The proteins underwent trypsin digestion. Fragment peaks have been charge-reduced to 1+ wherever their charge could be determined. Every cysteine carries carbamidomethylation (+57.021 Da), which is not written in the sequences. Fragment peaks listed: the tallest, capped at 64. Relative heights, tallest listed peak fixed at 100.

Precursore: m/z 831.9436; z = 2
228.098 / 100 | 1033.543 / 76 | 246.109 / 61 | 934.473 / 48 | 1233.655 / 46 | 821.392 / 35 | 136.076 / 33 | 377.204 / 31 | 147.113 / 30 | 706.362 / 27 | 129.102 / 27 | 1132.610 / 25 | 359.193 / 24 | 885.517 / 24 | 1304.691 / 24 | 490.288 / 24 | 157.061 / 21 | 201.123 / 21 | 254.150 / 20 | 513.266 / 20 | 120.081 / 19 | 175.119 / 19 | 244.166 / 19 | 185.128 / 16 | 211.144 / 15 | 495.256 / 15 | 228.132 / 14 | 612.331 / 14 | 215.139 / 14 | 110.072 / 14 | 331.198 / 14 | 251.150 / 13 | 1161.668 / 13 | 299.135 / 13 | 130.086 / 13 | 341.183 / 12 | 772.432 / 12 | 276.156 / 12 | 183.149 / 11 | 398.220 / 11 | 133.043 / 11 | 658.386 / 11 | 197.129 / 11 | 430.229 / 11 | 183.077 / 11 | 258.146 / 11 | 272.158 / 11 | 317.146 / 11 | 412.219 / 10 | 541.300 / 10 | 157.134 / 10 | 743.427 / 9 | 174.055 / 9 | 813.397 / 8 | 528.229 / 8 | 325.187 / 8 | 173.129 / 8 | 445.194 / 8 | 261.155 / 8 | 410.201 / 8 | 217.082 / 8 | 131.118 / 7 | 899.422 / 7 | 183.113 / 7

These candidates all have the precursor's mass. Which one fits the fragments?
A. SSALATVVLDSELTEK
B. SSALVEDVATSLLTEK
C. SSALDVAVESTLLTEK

Pick A, SSALATVVLDSELTEK. The matched b and y ions number 14 for A, 7 for B and 7 for C.

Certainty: almost certain
Ion assignments:
mz,ion
129.102,y1-H2O+
130.086,y1-NH3+
147.113,y1+
157.061,b2-H2O+
157.134,int AL-CO
173.129,int TV-CO
183.113,int TV-H2O
185.128,int AL
197.129,int LT-H2O
201.123,int TV
215.139,int LT
217.082,int SE
228.098,b3-H2O+
246.109,b3+
258.146,y2-H2O+
276.156,y2+
331.198,a4+
341.183,b4-H2O+
359.193,b4+
377.204,y3+
412.219,b5-H2O+
430.229,b5+
445.194,int LDSE
490.288,y4+
513.266,b6-H2O+
612.331,b7-H2O+
706.362,y6+
821.392,y7+
934.473,y8+
1033.543,y9+
1132.610,y10+
1233.655,y11+
1304.691,y12+